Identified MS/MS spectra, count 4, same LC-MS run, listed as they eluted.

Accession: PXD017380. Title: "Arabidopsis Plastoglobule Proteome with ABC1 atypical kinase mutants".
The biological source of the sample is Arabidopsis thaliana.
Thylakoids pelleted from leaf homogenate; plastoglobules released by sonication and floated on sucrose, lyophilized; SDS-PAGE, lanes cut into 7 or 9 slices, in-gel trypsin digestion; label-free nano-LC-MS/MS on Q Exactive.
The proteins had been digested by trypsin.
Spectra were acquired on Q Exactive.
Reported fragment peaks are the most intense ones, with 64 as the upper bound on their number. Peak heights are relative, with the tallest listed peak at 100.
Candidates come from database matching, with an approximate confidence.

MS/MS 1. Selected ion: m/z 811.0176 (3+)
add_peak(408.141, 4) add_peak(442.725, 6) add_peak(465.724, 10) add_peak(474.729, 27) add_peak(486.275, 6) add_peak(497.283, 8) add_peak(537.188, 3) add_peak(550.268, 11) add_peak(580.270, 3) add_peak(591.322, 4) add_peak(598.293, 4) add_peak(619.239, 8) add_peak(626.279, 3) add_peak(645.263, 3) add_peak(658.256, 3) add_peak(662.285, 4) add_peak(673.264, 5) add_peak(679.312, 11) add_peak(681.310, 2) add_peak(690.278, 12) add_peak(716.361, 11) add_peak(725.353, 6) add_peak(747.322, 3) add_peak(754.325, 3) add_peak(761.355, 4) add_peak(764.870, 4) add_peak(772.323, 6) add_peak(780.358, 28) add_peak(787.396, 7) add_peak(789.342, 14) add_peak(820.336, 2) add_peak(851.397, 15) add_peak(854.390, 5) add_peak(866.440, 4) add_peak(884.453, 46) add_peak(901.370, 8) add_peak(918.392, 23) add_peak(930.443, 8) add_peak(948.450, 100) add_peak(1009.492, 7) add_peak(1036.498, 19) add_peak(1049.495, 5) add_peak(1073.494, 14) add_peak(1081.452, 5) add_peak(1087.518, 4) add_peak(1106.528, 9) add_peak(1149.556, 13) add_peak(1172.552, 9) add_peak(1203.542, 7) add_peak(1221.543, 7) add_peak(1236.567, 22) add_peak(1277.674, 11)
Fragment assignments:
- y(5), 550.268
- y(6), 679.312
- y(7), 780.358
- y(8), 851.397
- y(9), 948.450
- y(9)(2+), 474.729
- y(10), 1049.495
- y(11), 1106.528
- y(12), 1221.543
- b(5), 619.239
- b(6), 690.278
- b(7), 789.342
- b(8), 918.392
- b(9), 1081.452
- y(6)-17, 662.285
- y(7)-64, 716.361
- y(8)-64, 787.396
- y(9)-64, 884.453
- y(9)-18, 930.443
- y(9)-64(2+), 442.725
- y(9)-18(2+), 465.724
- y(12)-18, 1203.542
- b(6)-64, 626.279
- b(7)-64, 725.353
- b(7)-17, 772.323
- b(8)-64, 854.390
- b(8)-17, 901.370
- a(7), 761.355
- internal YED, 408.141
- internal EYED, 537.188
Match: M[Oxidation]LNDEAVEYEDGTPATEAQM[Oxidation]GK, 99%
PTMs: oxidation on M1 and oxidation on M20 | Observed mass: 2430.031 Da

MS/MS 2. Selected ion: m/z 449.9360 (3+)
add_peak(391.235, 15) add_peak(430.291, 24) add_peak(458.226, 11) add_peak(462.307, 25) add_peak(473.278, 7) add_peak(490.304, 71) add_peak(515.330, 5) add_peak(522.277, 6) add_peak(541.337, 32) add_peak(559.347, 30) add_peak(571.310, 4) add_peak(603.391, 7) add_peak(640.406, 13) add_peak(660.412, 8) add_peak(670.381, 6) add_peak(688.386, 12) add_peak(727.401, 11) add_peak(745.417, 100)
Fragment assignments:
- y(5), 559.347
- y(6), 688.386
- y(7), 745.417
- b(3), 391.235
- b(4), 490.304
- b(5), 603.391
- b(6), 660.412
- y(5)-18, 541.337
- y(6)-18, 670.381
- y(7)-18, 727.401
- b(4)-17, 473.278
- a(4), 462.307
Match: KVYVIGEEGILK, 90%
PTMs: none | Observed mass: 1346.786 Da

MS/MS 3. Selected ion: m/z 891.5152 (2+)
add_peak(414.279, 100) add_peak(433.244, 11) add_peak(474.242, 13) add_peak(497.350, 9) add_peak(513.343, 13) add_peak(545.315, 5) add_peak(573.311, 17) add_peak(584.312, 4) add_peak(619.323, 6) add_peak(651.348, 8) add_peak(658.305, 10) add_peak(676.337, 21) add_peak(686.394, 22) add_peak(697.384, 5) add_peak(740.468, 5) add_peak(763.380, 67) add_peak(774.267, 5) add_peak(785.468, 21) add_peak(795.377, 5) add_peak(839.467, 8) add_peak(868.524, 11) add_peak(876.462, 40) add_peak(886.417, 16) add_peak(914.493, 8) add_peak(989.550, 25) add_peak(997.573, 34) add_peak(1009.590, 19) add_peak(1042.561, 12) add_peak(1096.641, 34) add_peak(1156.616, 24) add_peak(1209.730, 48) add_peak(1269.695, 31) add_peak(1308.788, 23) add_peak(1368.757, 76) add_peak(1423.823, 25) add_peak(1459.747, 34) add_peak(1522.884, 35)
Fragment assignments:
- y(4), 414.279
- y(5), 513.343
- y(7), 740.468
- y(8), 868.524
- y(9), 997.573
- y(10), 1096.641
- y(11), 1209.730
- y(12), 1308.788
- y(13), 1423.823
- y(14), 1522.884
- b(4), 474.242
- b(5), 573.311
- b(6), 686.394
- b(7), 785.468
- b(8), 914.493
- b(9), 1042.561
- b(10), 1156.616
- b(11), 1269.695
- b(12), 1368.757
- a(5), 545.315
Match: KMVDVLVEQNIVPGIK, 99%
PTMs: none | Observed mass: 1781.016 Da

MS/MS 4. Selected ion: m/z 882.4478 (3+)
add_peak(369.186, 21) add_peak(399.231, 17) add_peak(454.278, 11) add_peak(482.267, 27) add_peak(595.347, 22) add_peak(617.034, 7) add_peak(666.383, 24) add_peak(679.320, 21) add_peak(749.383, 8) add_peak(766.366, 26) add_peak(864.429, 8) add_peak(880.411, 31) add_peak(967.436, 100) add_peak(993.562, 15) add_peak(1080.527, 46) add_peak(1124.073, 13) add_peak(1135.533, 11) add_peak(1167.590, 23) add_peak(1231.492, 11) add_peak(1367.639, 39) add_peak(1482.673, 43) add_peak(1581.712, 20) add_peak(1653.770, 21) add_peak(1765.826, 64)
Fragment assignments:
- y(7), 679.320
- y(8), 766.366
- y(9), 880.411
- y(10), 967.436
- y(11), 1080.527
- y(14), 1367.639
- y(15), 1482.673
- y(16), 1581.712
- y(18), 1765.826
- y(23)(2+), 1124.073
- b(4), 399.231
- b(10), 993.562
- b(8)-18, 749.383
- internal PGDVI, 482.267
- internal PGDVIL, 595.347
Match: DGLLPGDVILAVDGTELSNSGSDSVSK, 90%
PTMs: none | Observed mass: 2644.322 Da